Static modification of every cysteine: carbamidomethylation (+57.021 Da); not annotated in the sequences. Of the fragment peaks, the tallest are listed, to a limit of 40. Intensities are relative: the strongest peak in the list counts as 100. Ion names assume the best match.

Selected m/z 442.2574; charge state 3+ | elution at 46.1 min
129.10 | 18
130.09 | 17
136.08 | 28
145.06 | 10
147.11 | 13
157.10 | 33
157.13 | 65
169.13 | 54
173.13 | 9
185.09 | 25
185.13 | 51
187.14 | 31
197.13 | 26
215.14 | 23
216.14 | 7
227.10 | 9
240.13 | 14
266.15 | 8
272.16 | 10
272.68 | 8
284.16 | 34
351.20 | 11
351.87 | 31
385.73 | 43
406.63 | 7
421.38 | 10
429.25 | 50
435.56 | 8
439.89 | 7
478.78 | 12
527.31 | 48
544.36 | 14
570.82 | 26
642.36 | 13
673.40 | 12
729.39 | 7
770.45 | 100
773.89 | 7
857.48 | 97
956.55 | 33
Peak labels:
147.11: y(1)
544.36: y(4)
272.68: y(4)^2+
673.40: y(5)
770.45: y(6)
385.73: y(6)^2+
857.48: y(7)
429.25: y(7)^2+
956.55: y(8)
478.78: y(8)^2+
527.31: y(9)^2+
351.87: y(9)^3+
570.82: y(10)^2+
185.13: b(2)
272.16: b(3)
129.10: y(1)-H2O
130.09: y(1)-NH3
351.20: b(4)-H2O
157.13: a(2)
157.10: internal SP-CO
169.13: internal PV-CO
185.09: internal SP
197.13: internal PV
227.10: internal PE
266.15: internal SPV-H2O
284.16: internal SPV
Possible peptides:
1. LASPVSPELRQK - 0.99
Modified residues: none; Chemical formula: C58H101N17O18; Calculated mass: 1323.7510 Da; Precursor mass error: -0.5 ppm; Explained intensity: 82%; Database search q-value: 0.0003; Specificity: one end was not made by the enzyme; Order taken from the database: L1-A2, L9-Q11

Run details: Enzymatic digestion was performed using trypsin. Instrument = Orbitrap Exploris 480; fragmentation = HCD.